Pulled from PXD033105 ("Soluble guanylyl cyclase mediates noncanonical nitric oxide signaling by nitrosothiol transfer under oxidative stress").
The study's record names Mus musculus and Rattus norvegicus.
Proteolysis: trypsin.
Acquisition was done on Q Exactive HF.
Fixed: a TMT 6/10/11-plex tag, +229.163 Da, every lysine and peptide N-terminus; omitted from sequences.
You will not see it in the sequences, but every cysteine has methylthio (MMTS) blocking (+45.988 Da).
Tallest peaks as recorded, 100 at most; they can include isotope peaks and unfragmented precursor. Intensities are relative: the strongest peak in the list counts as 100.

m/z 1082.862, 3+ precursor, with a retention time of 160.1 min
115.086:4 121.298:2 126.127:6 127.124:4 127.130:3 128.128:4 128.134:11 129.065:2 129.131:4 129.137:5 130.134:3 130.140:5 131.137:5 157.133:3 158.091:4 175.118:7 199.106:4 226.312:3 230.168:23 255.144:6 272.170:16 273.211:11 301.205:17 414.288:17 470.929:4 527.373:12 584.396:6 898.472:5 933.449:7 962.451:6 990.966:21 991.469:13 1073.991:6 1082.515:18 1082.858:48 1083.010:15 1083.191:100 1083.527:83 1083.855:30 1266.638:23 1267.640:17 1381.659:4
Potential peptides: {"ALLGPAPEDDDERAADDGPVDQALGAGEPR": "90%"}
Explained intensity: 90%; Bond coverage: 10 of 29; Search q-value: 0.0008; Precursor neutral mass: 3245.564 Da; Order taken from the database: P5-D11, E12-D16, G18-D21, Q22-E28
Matched peaks: reporter (126.127) | reporter (127.124) | reporter (127.130) | reporter (128.128) | reporter (128.134) | internal-GA (129.065) | reporter (129.131) | reporter (129.137) | reporter (130.134) | reporter (130.140) | reporter (131.137) | y1-NH3 (158.091) | y1 (175.118) | cleaved tag (230.168) | y2-NH3 (255.144) | y2 (272.170) | a1 (273.211) | b1 (301.205) | b2 (414.288) | b3 (527.373) | b4 (584.396) | y9 (898.472) | b16++ (933.449) | y19++ (962.451) | b17++ (990.966) | b17++ iso1 (991.469) | p+++ (1082.858) | p+++ iso1 (1083.191) | p+++ iso2 (1083.527) | p+++ iso3 (1083.855) | y13 (1266.638) | y13 iso1 (1267.640) | y14 (1381.659)